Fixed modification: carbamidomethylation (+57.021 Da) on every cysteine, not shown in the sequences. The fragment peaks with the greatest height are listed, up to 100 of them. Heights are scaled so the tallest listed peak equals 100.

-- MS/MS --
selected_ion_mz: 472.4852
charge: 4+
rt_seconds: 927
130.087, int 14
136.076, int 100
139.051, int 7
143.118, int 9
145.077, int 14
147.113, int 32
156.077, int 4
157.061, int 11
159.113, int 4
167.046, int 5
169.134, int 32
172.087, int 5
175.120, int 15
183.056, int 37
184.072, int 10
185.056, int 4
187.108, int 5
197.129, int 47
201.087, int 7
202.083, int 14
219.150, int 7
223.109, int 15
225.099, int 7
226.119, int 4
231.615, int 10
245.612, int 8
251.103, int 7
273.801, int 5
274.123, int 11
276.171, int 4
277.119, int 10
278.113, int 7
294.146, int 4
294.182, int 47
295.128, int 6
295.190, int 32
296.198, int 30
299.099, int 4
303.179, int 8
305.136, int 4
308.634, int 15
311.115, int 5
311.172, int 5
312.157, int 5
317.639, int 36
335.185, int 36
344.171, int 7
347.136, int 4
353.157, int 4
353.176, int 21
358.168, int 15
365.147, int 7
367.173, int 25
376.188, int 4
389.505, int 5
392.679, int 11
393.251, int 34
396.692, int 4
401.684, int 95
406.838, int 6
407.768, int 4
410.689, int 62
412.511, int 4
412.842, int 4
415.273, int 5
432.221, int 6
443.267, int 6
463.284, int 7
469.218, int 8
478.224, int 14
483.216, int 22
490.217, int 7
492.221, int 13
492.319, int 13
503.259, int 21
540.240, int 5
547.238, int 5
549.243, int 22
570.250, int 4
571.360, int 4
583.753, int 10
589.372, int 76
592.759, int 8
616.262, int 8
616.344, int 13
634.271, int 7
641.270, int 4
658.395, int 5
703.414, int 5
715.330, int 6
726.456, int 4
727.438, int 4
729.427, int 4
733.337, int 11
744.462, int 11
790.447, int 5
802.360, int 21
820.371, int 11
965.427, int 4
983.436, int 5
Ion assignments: {"147.113": "y1 +K", "294.182": "y2 +F", "393.251": "y3 +V", "197.129": "y3^2", "492.319": "y4 +V", "589.372": "y5 +P", "295.190": "y5^2", "703.414": "y6 +N", "790.447": "y7 +S", "225.099": "b2 +HS", "353.157": "b3 +Q", "490.217": "b4 +H", "245.612": "b4^2", "547.238": "b5 +G", "274.123": "b5^2", "634.271": "b6 +S", "317.639": "b6^2", "733.337": "b7 +V", "367.173": "b7^2", "820.371": "b8 +S", "410.689": "b8^2", "983.436": "b9 +Y", "492.221": "b9^2", "549.243": "b10^2 +N", "592.759": "b11^2 +S", "130.087": "y1-NH3", "276.171": "y2-H2O", "616.262": "b6-H2O", "308.634": "b6-H2O^2", "715.330": "b7-H2O", "358.168": "b7-H2O^2", "802.360": "b8-H2O", "401.684": "b8-H2O^2", "965.427": "b9-H2O", "483.216": "b9-H2O^2", "540.240": "b10-H2O^2", "583.753": "b11-H2O^2", "641.270": "b12-NH3^2", "159.113": "internal SV-CO", "184.072": "internal NS-H2O", "187.108": "internal SV", "202.083": "internal NS", "223.109": "internal SY-CO", "251.103": "internal SY", "278.113": "internal YN", "296.198": "internal PVV", "311.172": "internal NPV", "347.136": "internal SYN-H2O", "365.147": "internal SYN", "443.267": "internal PVVF", "136.076": "immonium Y"}
Top hit: HSQHGSVSYNSNPVVFK
How sure: 99%
Elemental formula: C83H123N25O26; Monoisotopic mass: 1885.9071 Da; Bonds covered: 15 of 16; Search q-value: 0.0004; Source protein: Filaggrin (FLG, P20930); Protein's organism: Homo sapiens; Observed mass: 1885.912 Da; Order not fixed by the main ion series: H1-S2

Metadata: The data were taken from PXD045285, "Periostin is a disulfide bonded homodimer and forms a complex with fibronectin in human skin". Organism(s): Homo sapiens. Experimental condition: material: skin; fraction: upper gel band. Enzyme used for proteolysis: trypsin. How were the spectra acquired? On Orbitrap Eclipse, using HCD.